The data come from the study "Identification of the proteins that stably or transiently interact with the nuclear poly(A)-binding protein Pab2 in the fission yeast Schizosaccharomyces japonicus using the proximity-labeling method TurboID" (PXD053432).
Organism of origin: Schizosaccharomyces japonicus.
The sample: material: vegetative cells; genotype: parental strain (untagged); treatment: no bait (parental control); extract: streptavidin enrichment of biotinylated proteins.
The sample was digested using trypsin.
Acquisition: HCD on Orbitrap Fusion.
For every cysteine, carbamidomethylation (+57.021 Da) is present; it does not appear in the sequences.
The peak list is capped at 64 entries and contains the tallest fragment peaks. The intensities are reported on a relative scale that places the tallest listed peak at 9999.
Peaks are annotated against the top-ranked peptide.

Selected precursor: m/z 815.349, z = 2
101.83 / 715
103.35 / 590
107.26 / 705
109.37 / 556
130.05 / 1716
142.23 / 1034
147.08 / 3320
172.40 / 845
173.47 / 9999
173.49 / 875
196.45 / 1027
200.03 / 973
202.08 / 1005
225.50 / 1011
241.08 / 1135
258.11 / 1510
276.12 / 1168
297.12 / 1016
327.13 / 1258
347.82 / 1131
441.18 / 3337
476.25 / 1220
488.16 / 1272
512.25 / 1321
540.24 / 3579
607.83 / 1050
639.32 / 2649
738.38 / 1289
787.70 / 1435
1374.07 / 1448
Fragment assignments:
147.08	y1
276.12	y2
327.13	b2
441.18	b3
540.24	b4
639.32	b5
738.38	b6
130.05	y1-NH3
258.11	y2-H2O
512.25	a4
476.25	internal-YNVV
488.16	internal-DNEE
Peptide: YYNVVVDNEEEEQ
Conf.: very strong, 99%
Matched intensity: 47% | Cleavages seen: 7 of 12 | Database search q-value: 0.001 | Stretches of unproven order: D7-E11